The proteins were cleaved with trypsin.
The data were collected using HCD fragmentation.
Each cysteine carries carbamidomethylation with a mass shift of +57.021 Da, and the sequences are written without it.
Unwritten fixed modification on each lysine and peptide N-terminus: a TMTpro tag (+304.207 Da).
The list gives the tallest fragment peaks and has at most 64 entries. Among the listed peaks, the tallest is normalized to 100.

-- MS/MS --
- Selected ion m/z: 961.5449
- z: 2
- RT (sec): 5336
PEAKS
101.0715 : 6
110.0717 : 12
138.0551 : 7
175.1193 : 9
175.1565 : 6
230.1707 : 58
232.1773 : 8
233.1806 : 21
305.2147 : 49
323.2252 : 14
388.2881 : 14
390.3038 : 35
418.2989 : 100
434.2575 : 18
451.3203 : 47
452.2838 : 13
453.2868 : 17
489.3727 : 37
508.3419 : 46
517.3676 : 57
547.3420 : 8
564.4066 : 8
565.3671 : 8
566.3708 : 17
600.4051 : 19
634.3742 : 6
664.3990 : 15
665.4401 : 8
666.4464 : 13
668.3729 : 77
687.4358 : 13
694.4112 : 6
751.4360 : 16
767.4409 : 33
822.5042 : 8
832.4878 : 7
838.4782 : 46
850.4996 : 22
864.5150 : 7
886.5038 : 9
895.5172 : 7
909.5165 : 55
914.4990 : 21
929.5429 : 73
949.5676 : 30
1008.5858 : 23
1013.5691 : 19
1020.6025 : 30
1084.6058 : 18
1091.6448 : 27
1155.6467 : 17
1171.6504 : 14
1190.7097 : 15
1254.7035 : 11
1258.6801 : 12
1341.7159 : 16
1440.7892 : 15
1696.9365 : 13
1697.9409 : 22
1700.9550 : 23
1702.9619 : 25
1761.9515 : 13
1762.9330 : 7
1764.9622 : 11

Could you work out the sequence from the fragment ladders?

The 2+ precursor at m/z 961.5449 corresponds to a neutral mass of 1921.075 Da.

y ladder from the C-terminus, baseline water + proton = 19.018:
y1 451.3203: +432.3025 = K(+304.21)
y2 508.3419: +57.0216 = G
y3 668.3729: +160.0310 = C(+57.02)
y4 767.4409: +99.0680 = V
y5 838.4782: +71.0373 = A
y6 909.5165: +71.0383 = A
y7 1008.5858: +99.0693 = V
y8 1171.6504: +163.0646 = Y
y9 1258.6801: +87.0297 = S
Final y -> MH+: 663.40 = a gap (residues unknown)

Series: b; read from: N-terminus; start: a proton (1.007):
b1 418.2989: +417.2916 = L/I with the terminal +304.21
b2 517.3676: +99.0687 = V
b3 664.3990: +147.0314 = M(+15.99)
b4 751.4360: +87.0370 = S
b5 914.4990: +163.0630 = Y
b6 1013.5691: +99.0701 = V
b7 1084.6058: +71.0367 = A
b8 1155.6467: +71.0409 = A
b9 1254.7035: +99.0568 = V
MH+ - H2O - last b ion: 649.37 = a gap (residues unknown)

LVM[Oxidation]SYVAAVCGK, calculated mass 1921.066 Da, is the peptide that was matched. The mass differences alone cannot distinguish L from I.

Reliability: very strong, 99%
Fragment assignments:
m/z 418.2989: b1
m/z 668.3729: y3
m/z 929.5429: p-CH4SO++
m/z 517.3676: b2
m/z 909.5165: y6
m/z 305.2147: intact tag
m/z 451.3203: y1
m/z 508.3419: y2
m/z 838.4782: y5
m/z 489.3727: a2
m/z 390.3038: a1
m/z 767.4409: y4
m/z 949.5676: b6-CH4SO
m/z 1020.6025: b7-CH4SO
m/z 1091.6448: b8-CH4SO
m/z 1008.5858: y7
m/z 850.4996: b5-CH4SO
m/z 914.4990: b5
m/z 1013.5691: b6
m/z 600.4051: b3-CH4SO
m/z 1084.6058: b7
m/z 1155.6467: b8
m/z 751.4360: b4
m/z 1341.7159: y10-CH4SO
m/z 664.3990: b3
m/z 1190.7097: b9-CH4SO
m/z 1440.7892: y11-CH4SO
m/z 1171.6504: y8
m/z 687.4358: b4-CH4SO
m/z 1258.6801: y9
m/z 1254.7035: b9
m/z 886.5038: a5